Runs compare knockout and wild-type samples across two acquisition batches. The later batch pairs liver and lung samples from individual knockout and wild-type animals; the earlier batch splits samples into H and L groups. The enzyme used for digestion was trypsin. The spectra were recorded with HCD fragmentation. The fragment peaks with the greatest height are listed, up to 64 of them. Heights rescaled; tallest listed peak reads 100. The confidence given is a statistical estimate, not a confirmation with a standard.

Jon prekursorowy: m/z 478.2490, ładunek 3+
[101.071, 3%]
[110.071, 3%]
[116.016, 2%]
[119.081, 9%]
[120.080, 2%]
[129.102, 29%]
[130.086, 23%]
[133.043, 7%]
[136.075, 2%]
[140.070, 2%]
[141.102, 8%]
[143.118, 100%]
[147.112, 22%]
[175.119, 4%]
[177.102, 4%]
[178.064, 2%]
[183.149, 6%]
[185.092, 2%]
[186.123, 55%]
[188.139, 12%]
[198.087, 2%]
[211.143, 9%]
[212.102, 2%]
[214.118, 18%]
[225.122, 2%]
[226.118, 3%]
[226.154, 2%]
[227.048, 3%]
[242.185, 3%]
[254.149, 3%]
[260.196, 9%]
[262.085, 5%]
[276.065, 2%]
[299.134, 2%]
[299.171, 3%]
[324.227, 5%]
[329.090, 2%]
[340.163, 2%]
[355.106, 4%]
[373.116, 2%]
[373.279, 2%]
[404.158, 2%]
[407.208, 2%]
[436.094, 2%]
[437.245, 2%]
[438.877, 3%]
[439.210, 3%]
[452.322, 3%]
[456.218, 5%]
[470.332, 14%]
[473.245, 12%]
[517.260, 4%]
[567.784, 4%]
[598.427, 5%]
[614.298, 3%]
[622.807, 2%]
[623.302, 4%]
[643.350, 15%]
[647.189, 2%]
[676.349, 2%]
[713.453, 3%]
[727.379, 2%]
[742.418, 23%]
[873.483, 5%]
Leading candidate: [Carbamidomethyl]-LQTC[Carbamidomethyl]C[Carbamidomethyl]DKPLLK 0.75
Measured neutral mass: 1431.725 Da
Matched peaks: [(101.071, "Imm-Q"), (129.102, "y1-H2O"), (130.086, "y1-NH3"), (133.043, "Imm-C(cam)"), (143.118, "a1"), (147.112, "y1"), (183.149, "internal-PL-CO"), (211.143, "internal-PL"), (226.154, "internal-KP"), (242.185, "y2-H2O"), (260.196, "y2"), (262.085, "internal-TC[Carbamidomethyl]"), (276.065, "internal-C[Carbamidomethyl]D"), (299.171, "b2"), (324.227, "internal-PLL"), (373.279, "y3"), (404.158, "internal-C[Carbamidomethyl]DK"), (436.094, "internal-C[Carbamidomethyl]C[Carbamidomethyl]D"), (437.245, "y7^2"), (452.322, "y4-H2O"), (470.332, "y4"), (517.260, "y8^2"), (567.784, "y9^2"), (598.427, "y5"), (622.807, "y10-H2O^2"), (623.302, "y10-NH3^2"), (713.453, "y6"), (873.483, "y7")]